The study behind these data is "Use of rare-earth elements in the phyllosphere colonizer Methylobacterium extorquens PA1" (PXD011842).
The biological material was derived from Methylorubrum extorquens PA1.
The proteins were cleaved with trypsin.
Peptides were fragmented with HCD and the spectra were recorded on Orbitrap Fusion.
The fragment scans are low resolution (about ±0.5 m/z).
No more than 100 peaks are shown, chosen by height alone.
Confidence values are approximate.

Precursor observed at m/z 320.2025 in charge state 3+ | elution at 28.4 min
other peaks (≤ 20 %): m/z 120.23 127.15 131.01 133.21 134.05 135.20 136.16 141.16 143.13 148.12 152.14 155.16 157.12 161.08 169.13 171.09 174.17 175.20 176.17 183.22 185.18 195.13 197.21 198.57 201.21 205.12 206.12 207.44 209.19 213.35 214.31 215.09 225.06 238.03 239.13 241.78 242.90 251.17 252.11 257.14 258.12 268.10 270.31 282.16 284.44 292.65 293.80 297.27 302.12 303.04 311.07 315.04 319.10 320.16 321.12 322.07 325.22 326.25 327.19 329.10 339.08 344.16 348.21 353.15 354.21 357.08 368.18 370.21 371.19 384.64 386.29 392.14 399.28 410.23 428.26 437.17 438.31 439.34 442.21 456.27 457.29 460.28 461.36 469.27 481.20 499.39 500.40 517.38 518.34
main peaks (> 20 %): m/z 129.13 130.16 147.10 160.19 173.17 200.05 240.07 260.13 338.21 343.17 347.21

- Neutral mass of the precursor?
  It is 957.586 Da, since (m/z − 1.00728) × 3 gives that value.

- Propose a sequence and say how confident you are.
  AKELGLSIK
Assignment confidence: 99%

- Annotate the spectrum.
  y_1-H2O at 129.13, y_1 at 147.10, b_2 at 200.05, y_2 at 260.13, b_3 at 329.10, y_3 at 347.21, b_4 at 442.21, y_4 at 460.28, y_5 at 517.38

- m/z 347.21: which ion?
  The signal at m/z 347.21 corresponds to y_3, namely the last 3 residues (SIK), charge 1+.

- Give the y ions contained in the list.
  y1, y2, y3, y4 and y5.